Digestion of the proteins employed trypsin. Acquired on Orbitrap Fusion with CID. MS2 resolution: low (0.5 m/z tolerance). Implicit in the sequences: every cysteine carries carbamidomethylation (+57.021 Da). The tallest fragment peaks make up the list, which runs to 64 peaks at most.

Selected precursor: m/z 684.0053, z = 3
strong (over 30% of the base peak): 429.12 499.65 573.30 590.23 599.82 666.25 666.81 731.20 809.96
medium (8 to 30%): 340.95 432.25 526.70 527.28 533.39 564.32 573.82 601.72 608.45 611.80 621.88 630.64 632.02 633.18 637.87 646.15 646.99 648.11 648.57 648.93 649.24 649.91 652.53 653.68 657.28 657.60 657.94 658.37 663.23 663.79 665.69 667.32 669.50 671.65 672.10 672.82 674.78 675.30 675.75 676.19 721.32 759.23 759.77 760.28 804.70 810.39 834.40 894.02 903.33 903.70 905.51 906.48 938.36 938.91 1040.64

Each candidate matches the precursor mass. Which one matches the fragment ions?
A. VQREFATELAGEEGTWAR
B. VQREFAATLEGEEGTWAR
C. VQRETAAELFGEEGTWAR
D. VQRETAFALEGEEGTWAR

C fits best. Ion types: b and y; matched: 12 for A, 13 for B, 15 for C and 13 for D.

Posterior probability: 99%
Fragment ions: {"y3+": 432.25, "b9++": 499.65, "y9++": 526.70, "y4+": 533.39, "b10++": 573.30, "y5+": 590.23, "b11++": 601.72, "y11++": 648.11, "b12++": 666.25, "b13++": 731.20, "b15++": 809.96, "y8+": 905.51, "y8+ M+1": 906.48, "b17++": 938.36}